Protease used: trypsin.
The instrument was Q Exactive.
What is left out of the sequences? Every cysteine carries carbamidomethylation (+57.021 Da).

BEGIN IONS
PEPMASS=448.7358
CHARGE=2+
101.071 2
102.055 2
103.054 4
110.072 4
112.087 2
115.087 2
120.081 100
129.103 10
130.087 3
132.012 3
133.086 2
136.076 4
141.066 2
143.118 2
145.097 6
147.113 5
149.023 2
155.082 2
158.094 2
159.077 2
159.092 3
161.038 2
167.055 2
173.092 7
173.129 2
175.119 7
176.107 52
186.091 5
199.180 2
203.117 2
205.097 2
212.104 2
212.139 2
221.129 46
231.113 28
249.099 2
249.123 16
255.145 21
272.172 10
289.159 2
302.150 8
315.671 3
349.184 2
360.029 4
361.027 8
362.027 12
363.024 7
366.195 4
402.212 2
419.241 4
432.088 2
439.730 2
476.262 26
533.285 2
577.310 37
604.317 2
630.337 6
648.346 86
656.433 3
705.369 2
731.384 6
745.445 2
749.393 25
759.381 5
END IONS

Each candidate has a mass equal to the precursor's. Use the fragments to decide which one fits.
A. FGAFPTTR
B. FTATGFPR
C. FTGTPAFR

Selected: B, FTATGFPR.

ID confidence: high
Fragment annotation:
y1+ 175.119
y2+ 272.172
y3+ 419.241
y4+ 476.262
y5+ 577.310
y5++ 289.159
y6+ 648.346
y7+ 749.393
b2+ 249.123
y1-NH3+ 158.094
y2-NH3+ 255.145
y3-NH3+ 402.212
y6-H2O+ 630.337
y6-H2O++ 315.671
y7-H2O+ 731.384
y7-H2O++ 366.195
b2-H2O+ 231.113
b3-H2O+ 302.150
a2+ 221.129
precursor-H2O++ 439.730
int(TG-H2O) 141.066
int(TA-CO) 145.097
int(TA-H2O) 155.082
int(TG) 159.077
int(TA) 173.092
int(GF) 205.097
Imm-R-NH3 112.087
Imm-F 120.081